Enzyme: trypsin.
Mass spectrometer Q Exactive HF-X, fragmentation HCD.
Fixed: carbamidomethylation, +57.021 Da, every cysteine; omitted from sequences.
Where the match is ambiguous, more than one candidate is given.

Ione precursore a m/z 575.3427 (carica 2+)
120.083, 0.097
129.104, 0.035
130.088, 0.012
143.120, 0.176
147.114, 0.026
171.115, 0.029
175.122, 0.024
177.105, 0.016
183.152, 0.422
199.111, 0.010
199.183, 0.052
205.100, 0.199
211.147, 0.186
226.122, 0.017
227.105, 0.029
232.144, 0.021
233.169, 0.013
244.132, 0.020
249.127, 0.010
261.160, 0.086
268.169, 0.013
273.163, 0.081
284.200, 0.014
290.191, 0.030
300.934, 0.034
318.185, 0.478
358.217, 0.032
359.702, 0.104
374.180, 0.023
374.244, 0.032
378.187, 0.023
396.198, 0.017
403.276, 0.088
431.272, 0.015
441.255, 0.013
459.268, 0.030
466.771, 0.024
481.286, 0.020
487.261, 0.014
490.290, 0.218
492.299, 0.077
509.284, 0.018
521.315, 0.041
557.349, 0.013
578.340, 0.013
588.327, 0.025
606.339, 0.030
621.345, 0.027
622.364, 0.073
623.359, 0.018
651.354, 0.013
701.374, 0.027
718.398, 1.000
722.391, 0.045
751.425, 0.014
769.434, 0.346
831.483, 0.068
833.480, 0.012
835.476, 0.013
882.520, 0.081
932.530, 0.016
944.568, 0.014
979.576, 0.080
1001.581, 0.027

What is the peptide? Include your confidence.
GIPIFTFINK (0.99)

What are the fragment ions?
769.434 y6
490.290 y8++
143.120 a2
120.083 imm F
261.160 y2
882.520 y7
979.576 y8
622.364 y5
521.315 y4
129.104 y1-H2O
374.244 y3
358.217 internal PIF
606.339 internal PIFTF
459.268 internal PIFT
171.115 b2
147.114 y1
378.187 internal FTF-H2O
481.286 y8-H2O++
244.132 y2-NH3
509.284 internal IFTF
396.198 internal FTF
751.425 y6-H2O
268.169 b3
130.088 y1-NH3